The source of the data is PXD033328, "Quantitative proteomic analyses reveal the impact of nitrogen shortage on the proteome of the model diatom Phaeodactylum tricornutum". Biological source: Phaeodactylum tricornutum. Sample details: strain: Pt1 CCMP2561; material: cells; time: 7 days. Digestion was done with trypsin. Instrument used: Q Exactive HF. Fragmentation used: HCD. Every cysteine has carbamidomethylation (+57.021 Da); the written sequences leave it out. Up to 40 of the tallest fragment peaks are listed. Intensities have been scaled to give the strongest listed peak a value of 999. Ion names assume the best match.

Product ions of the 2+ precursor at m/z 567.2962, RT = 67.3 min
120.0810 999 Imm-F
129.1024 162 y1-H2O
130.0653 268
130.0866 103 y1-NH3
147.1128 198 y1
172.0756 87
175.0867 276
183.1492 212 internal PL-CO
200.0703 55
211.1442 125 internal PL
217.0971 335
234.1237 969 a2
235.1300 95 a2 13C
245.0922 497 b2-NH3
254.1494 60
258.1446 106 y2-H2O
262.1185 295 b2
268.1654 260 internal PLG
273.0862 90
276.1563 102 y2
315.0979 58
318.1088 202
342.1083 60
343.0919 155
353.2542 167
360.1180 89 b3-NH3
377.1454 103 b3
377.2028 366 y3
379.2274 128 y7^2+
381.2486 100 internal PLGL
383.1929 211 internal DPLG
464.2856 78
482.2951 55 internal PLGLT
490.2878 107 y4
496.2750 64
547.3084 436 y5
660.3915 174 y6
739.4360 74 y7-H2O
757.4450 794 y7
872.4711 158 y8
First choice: NFDPLGLTEK
Estimated confidence: very high
Modified residues: none
Formula: C51H80N12O17
Calculated monoisotopic mass: 1132.5764 Da
Mass error: +1.2 ppm
Matched intensity: 78%
Bond coverage: 8 of 9
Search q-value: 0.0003
Protein: Protein fucoxanthin chlorophyll a/c protein (Lhcr13, B7G502)
Protein positions: 58-67
Stretches of unproven order: N1-F2